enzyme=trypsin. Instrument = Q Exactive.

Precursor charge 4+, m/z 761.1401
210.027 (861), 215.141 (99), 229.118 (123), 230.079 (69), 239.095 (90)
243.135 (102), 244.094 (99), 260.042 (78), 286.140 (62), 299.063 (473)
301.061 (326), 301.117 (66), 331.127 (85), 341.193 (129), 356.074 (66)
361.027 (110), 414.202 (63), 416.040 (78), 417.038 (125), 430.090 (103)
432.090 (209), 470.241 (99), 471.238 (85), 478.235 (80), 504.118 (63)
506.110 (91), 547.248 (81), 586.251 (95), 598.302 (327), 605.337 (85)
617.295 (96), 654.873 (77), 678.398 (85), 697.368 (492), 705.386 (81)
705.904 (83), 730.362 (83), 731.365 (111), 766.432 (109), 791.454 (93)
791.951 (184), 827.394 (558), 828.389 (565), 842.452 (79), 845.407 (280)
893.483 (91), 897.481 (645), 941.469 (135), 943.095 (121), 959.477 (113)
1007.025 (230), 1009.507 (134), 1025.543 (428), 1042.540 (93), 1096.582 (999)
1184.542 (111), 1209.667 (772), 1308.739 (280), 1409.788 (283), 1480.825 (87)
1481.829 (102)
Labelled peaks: 341.193 = y3 +GHK, 470.241 = y4 +E, 598.302 = y5 +Q, 697.368 = y6 +V, 897.481 = y8 +SI, 1025.543 = y9 +Q, 1096.582 = y10 +A, 1209.667 = y11 +L, 605.337 = y11 2+, 1308.739 = y12 +V, 654.873 = y12 2+, 1409.788 = y13 +T, 705.386 = y13 2+, 1480.825 = y14 +A, 1007.025 = y20 2+, 1042.540 = y21 2+ +A, 229.118 = b2 +EV, 845.407 = b8, 827.394 = b8-H2O, 828.389 = b8-NH3, 414.202 = b8-H2O 2+, 941.469 = b9-NH3, 471.238 = b9-NH3 2+, 1184.542 = b12-NH3, 230.079 = internal ND, 244.094 = internal AGD, 301.117 = internal AGDG, 331.127 = internal TND, 1481.829 = y14 13C
Ranked matches:
- EVASKTNDIAGDGTTTATVLAQSIVQEGHK: high
Formula: C127H213N37O49; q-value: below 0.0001; Residues the ladder does not order: E1-V2, A3-D8, G11-T16, S23-I24, G28-K30